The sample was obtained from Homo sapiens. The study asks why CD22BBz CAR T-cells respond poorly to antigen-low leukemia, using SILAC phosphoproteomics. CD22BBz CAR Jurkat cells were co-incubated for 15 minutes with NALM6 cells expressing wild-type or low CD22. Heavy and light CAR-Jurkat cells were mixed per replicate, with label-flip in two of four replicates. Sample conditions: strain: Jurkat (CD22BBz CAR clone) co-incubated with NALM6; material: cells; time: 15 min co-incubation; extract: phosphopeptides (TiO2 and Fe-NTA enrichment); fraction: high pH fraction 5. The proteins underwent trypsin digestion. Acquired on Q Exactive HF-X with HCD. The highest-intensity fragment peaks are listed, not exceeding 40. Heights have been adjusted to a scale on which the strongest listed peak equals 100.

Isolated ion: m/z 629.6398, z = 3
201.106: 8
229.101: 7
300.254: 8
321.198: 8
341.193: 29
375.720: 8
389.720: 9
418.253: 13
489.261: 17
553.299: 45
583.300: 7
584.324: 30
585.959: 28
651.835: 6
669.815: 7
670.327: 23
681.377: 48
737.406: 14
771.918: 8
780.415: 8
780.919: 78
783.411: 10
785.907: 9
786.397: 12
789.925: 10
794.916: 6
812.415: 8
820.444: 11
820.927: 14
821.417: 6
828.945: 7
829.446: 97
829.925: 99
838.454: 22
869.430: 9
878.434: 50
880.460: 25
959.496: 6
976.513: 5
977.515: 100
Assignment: MPSAR[+6.0201]PPS[+79.9663]PPLSSWER[+6.0201]
Estimated probability: 0.99
Molecular formula: C67[13C]12H124N23O26PS
Intensity explained: 57%
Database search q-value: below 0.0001
Protein's organism: Homo sapiens
Measured neutral mass: 1885.898 Da
Residues whose order the peaks leave open: A4-R5, P6-S8, S13-R16
Identified fragments:
a(2): 201.106
b(2): 229.101
internal-SAR[+6.0201]: 321.198
internal-PSAR[+6.0201]: 418.253
y(8)(2+): 489.261
y(4): 583.300
y(15)(3+): 585.959
y(11)(2+): 669.815
y(5): 670.327
y(13)-H3PO4(2+): 737.406
y(14)-H3PO4(2+): 780.919
y(6): 783.411
y(13)(2+): 786.397
b(8)-H3PO4: 812.415
y(15)-H3PO4(2+): 829.446
y(15)-H2O(2+): 869.430
y(15)(2+): 878.434
y(7): 880.460
y(8): 977.515